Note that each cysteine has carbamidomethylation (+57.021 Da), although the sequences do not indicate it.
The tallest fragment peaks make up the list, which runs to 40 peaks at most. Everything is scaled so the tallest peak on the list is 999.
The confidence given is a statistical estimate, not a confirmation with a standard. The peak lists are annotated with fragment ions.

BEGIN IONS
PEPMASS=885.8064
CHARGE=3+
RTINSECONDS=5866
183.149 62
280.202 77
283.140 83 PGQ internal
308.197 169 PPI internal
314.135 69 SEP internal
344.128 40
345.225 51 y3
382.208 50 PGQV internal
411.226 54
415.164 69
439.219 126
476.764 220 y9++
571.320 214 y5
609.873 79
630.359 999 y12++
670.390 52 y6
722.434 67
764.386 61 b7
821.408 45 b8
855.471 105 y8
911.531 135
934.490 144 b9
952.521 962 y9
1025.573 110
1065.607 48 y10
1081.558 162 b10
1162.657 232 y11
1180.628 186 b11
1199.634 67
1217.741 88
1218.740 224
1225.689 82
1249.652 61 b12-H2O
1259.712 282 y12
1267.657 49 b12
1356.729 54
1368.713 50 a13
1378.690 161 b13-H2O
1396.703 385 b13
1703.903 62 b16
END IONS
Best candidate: AALQGWHGLFVSEPPIPGQVPEGIR (confidence 99%)
PTMs: none; Formula: C123H187N33O33; Share of listed intensity explained: 79%; Backbone bonds with an ion: 14 of 24; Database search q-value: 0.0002

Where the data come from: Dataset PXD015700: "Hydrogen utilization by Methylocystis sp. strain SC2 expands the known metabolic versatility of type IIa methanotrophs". The sample under study is from Methylocystis hydrogenophila. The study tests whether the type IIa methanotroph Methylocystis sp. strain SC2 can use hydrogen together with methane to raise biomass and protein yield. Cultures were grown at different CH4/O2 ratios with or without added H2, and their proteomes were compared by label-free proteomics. Recorded for this sample: strain: SC2; material: cells. The protease here was trypsin. The mass spectrometer was Q Exactive.